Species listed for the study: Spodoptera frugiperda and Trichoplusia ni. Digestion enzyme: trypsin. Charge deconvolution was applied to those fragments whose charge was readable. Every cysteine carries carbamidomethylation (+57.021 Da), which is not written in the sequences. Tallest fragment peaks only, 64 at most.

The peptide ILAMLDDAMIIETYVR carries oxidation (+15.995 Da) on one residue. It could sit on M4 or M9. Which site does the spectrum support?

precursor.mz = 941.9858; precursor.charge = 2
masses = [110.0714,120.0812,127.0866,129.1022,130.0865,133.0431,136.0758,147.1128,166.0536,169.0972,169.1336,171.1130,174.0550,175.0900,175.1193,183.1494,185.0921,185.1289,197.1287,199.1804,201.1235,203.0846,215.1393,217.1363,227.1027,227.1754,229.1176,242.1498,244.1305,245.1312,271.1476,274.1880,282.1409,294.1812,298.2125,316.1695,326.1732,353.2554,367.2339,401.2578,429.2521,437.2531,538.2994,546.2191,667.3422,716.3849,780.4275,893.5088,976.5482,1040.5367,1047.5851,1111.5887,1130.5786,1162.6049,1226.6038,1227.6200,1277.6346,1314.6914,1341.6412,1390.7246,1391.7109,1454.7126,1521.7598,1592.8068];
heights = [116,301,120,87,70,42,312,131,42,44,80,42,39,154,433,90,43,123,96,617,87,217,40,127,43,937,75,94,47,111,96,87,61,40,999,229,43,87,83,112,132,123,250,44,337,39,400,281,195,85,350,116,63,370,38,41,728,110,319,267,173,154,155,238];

Localized to M9: ILAMLDDAM[Oxidation]IIETYVR. Supporting ion data: b4 at 429.2521, y11 at 1341.6412 and y12 at 1454.7126. Fit: M9, not M4.

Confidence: near certain
Assigned peaks: 136.0758: Imm-Y; 175.0900: internal-AM-CO; 175.1193: y1; 185.1289: internal-LA; 199.1804: a2; 201.1235: internal-LD-CO; 203.0846: internal-AM; 217.1363: internal-ML-CO; 227.1754: b2; 229.1176: internal-LD; 245.1312: internal-ML; 274.1880: y2; 298.2125: b3; 316.1695: internal-LAM; 401.2578: a4; 429.2521: b4; 437.2531: y3; 538.2994: y4; 667.3422: y5; 780.4275: y6; 893.5088: y7; 976.5482: y8-CH4SO; 1040.5367: y8; 1047.5851: y9-CH4SO; 1111.5887: y9; 1162.6049: y10-CH4SO; 1226.6038: y10; 1277.6346: y11-CH4SO; 1341.6412: y11; 1390.7246: y12-CH4SO; 1454.7126: y12; 1521.7598: y13-CH4SO; 1592.8068: y14-CH4SO